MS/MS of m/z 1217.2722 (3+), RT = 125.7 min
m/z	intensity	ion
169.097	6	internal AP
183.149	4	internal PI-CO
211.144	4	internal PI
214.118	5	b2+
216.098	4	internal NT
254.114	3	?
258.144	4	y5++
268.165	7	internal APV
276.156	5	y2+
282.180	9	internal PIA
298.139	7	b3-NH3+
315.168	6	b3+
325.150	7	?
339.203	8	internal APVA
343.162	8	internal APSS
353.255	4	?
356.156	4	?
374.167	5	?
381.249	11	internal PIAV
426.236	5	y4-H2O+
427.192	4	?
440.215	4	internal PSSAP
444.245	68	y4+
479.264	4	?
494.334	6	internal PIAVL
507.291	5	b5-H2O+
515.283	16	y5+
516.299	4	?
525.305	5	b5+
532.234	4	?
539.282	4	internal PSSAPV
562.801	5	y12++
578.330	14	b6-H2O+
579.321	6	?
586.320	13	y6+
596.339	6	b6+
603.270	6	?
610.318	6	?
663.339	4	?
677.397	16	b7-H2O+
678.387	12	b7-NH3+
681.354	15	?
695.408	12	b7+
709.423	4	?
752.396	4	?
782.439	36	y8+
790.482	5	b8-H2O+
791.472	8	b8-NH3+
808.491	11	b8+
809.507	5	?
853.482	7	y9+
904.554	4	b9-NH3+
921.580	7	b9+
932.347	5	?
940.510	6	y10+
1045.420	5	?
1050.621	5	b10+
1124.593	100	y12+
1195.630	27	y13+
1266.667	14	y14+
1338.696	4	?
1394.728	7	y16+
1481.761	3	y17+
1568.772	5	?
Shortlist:
- VNTPIAVLLEDGESADDIASASSGAAAPSSAPVAAPAEK (very strong, 99%)
Modifications: none | Calculated mass: 3648.8006 Da | Precursor error: -1.6 ppm | Share of listed intensity explained: 83% | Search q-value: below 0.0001 | Protein: Pyruvate dehydrogenase E1 component subunit beta (pdhB, Q5LR88) | Organism: Ruegeria pomeroyi | Residues the ladder does not order: V1-N2, P4-I5, D11-S22, G24-A25, P28-S29, P32-V33, P36-A37, E38-K39

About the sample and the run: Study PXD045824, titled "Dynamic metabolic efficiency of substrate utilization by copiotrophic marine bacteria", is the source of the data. Organisms in this study: Alteromonas macleodii and Ruegeria pomeroyi DSS-3. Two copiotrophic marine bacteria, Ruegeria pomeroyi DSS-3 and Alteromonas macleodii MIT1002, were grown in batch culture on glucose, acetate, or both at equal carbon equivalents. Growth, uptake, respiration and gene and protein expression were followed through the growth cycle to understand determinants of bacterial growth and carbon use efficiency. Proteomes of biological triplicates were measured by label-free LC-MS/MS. Experimental condition: strain: DSS-3; material: cells; medium: acetate. Cleaved with trypsin. Instrument for these spectra: Orbitrap Fusion.